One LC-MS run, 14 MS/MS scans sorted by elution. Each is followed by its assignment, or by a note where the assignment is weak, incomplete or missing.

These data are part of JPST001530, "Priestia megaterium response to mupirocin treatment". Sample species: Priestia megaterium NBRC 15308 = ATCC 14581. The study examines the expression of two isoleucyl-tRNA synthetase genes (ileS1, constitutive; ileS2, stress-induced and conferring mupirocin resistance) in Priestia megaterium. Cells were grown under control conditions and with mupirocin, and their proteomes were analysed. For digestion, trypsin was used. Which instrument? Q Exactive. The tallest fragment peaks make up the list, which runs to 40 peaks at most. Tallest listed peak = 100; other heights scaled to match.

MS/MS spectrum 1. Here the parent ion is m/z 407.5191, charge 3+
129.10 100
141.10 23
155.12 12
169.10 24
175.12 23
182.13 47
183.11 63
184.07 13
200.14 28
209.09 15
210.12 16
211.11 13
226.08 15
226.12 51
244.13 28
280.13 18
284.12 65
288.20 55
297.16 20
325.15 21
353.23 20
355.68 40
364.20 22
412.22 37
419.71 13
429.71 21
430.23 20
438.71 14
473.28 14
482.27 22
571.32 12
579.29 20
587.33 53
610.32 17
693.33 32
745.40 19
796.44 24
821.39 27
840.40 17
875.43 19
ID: unidentified
Measured neutral mass: 1219.535 Da

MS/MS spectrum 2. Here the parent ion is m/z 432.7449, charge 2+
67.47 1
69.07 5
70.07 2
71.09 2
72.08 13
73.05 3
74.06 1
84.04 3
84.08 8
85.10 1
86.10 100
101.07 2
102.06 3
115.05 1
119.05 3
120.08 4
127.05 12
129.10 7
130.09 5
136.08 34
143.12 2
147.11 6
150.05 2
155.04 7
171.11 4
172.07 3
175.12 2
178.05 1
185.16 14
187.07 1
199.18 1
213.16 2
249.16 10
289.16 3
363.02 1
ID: no peptide assigned
Measured neutral mass: 863.475 Da

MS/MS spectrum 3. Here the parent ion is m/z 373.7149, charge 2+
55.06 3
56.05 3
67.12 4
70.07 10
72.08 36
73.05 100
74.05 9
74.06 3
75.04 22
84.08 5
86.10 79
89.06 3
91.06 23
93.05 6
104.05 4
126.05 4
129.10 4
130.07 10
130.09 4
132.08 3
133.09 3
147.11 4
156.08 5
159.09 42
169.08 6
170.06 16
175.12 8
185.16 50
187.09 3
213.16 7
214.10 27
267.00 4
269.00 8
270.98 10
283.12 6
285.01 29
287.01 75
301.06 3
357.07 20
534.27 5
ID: no peptide assigned
Measured neutral mass: 745.415 Da

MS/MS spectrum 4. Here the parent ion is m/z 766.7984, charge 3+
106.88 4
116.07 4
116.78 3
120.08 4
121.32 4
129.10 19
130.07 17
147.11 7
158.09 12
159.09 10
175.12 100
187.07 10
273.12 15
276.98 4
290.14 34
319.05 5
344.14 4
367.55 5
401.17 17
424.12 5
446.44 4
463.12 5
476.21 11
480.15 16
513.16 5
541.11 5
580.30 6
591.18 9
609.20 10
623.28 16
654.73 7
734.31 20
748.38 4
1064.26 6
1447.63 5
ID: unidentified
Measured neutral mass: 2297.373 Da

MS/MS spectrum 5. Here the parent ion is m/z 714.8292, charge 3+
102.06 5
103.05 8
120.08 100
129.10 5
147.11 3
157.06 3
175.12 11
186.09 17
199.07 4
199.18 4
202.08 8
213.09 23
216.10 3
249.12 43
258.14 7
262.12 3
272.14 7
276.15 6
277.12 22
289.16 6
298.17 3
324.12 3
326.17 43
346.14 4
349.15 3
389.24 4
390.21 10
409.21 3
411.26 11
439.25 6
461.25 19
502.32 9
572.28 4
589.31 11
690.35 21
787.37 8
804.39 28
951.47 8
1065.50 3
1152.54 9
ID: unassigned
Measured neutral mass: 2141.466 Da

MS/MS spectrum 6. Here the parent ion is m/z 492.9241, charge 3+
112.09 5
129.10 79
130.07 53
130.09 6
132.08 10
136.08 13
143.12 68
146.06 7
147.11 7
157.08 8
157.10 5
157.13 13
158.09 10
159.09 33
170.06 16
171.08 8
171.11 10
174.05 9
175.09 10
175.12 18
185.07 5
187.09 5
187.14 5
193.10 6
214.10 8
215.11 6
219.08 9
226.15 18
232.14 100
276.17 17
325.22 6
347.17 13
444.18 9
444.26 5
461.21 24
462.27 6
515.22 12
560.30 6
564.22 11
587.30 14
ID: GLGYKLEEPKVDE
Confidence in the match: weak
Alternative assignments: none found
Measured neutral mass: 1475.750 Da
Peak identities:
- 136.08: imm(Y)
- 143.12: a2
- 171.11: b2
- 587.30: y5

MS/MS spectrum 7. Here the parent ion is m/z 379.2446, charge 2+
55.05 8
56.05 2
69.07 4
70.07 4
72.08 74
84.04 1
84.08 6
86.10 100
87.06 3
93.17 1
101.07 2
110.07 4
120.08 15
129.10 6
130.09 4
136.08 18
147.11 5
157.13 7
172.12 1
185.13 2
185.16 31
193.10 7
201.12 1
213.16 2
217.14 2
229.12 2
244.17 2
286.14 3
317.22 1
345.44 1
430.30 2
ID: VIDLGIK
Confidence in the match: weak
Alternative assignments: none found
Measured neutral mass: 756.475 Da
Peak identities:
- 72.08: imm(V)
- 84.08: imm(K-NH3)
- 86.10: imm(L/I)
- 129.10: y1-H2O
- 130.09: y1-NH3
- 147.11: y1
- 185.16: a2
- 201.12: int. ID-CO
- 213.16: b2
- 229.12: int. ID
- 286.14: int. DLG
- 317.22: y3
- 430.30: y4

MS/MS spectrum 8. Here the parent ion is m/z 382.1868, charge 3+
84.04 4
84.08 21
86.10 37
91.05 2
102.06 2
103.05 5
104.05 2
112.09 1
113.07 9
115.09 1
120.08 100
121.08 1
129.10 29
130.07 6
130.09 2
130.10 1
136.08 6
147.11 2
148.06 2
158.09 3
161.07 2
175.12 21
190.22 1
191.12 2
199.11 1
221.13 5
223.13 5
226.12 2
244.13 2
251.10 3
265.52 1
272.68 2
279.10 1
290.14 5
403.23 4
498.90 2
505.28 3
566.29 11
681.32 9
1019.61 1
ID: FGMKDYLDR
Confidence in the match: strong
Alternative assignments: none found
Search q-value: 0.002 | Source protein: ABC transporter family protein (BG04_3512, A0A0B6AHV6) | Location: 125-133 | Measured neutral mass: 1143.539 Da
Peak identities:
- 84.08: imm(K-NH3)
- 86.10: imm(L/I)
- 104.05: imm(M)
- 112.09: imm(R-NH3)
- 120.08: imm(F)
- 136.08: imm(Y)
- 158.09: y1-NH3
- 175.12: y1
- 244.13: int. KD
- 251.10: int. DY-CO
- 279.10: int. DY
- 290.14: y2
- 403.23: y3
- 566.29: y4
- 681.32: y5

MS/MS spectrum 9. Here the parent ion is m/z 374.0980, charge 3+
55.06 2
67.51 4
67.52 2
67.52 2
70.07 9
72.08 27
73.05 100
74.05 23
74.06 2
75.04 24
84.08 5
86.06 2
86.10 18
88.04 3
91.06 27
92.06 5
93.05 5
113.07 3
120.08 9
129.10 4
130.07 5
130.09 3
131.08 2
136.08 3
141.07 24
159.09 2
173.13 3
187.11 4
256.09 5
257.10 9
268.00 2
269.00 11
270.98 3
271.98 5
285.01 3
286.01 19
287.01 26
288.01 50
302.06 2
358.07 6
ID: not identified
Measured neutral mass: 1119.272 Da

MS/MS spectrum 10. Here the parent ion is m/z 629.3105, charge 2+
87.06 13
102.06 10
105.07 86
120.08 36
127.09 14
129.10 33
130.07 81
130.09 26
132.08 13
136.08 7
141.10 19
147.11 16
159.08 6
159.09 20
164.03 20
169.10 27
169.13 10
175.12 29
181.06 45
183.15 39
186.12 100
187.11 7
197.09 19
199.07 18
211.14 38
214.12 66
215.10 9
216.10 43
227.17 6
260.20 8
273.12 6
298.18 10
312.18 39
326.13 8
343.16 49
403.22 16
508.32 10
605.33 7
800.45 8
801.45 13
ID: SQGTFNDTFLK
Confidence in the match: strong
Alternative assignments: none found
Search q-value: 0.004 | Source protein: Uroporphyrinogen decarboxylase (hemE, A0A0B6AD31) | Location: 2-12 | Measured neutral mass: 1256.606 Da
Peak identities:
- 87.06: imm(N)
- 120.08: imm(F)
- 129.10: y1-H2O
- 130.09: y1-NH3
- 147.11: y1
- 199.07: b2-NH3
- 216.10: b2
- 260.20: y2
- 273.12: b3
- 312.18: y5++
- 508.32: y4
- 605.33: y5-H2O

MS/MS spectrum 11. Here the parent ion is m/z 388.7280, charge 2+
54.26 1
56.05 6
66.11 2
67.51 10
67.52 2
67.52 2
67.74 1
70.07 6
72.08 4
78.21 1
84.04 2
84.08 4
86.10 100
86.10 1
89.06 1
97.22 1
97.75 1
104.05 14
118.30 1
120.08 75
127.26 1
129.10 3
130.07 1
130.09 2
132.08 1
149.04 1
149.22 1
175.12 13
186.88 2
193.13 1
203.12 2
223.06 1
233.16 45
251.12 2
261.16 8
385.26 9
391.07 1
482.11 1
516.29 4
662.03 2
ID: unknown
Measured neutral mass: 775.441 Da

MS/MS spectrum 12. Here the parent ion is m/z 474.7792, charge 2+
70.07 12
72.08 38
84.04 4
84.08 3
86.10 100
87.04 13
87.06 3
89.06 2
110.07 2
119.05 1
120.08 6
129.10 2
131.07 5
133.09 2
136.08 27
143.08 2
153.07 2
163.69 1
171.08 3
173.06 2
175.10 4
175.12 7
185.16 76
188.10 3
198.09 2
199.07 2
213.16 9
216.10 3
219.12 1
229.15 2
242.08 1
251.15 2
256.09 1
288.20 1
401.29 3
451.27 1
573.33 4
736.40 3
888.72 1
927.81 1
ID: LVYGDLLR
Confidence in the match: weak
Alternative assignments: VLYGDLLR (very weak)
The evidence is split between these peptides.
Measured neutral mass: 947.544 Da
Peak identities (top candidate):
- 72.08: imm(V)
- 86.10: imm(L/I)
- 136.08: imm(Y)
- 173.06: int. GD
- 175.12: y1
- 185.16: a2
- 213.16: b2
- 288.20: y2
- 401.29: y3
- 573.33: y5
- 736.40: y6

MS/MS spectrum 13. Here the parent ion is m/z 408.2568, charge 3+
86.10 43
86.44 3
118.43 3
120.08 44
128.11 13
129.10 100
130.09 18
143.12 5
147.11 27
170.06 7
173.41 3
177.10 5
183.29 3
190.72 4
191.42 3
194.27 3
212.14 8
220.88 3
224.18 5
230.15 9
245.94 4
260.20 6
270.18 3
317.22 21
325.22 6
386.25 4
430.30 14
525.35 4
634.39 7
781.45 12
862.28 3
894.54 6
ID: VTKLFGFLGLK
Confidence in the match: very strong
Alternative assignments: none found
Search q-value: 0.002 | Source protein: Large ribosomal subunit assembly factor BipA (typA, A0A0B6AM43) | Location: 253-263 | Measured neutral mass: 1221.749 Da
Peak identities:
- 86.10: imm(L/I)
- 120.08: imm(F)
- 129.10: y1-H2O
- 130.09: y1-NH3
- 147.11: y1
- 212.14: int. TK-H2O
- 230.15: int. TK
- 260.20: y2
- 317.22: y3
- 430.30: y4
- 634.39: y6
- 781.45: y7
- 894.54: y8

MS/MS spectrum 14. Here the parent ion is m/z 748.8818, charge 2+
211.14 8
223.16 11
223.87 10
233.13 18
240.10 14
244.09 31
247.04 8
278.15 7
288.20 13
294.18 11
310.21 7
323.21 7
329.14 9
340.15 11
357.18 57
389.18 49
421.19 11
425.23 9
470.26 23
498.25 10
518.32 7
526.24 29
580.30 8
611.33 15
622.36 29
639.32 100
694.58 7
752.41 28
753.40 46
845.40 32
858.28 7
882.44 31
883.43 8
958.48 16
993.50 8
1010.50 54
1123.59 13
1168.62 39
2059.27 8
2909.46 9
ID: AQEPIISFWMFK
Confidence in the match: strong
Alternative assignments: none found
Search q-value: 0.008 | Source protein: Multidrug resistance protein 3 (bmr3, A0A0B6ANC2) | Location: 249-260 | Measured neutral mass: 1495.749 Da
Peak identities:
- 294.18: y2
- 329.14: b3
- 845.40: y6
- 958.48: y7
- 1168.62: y9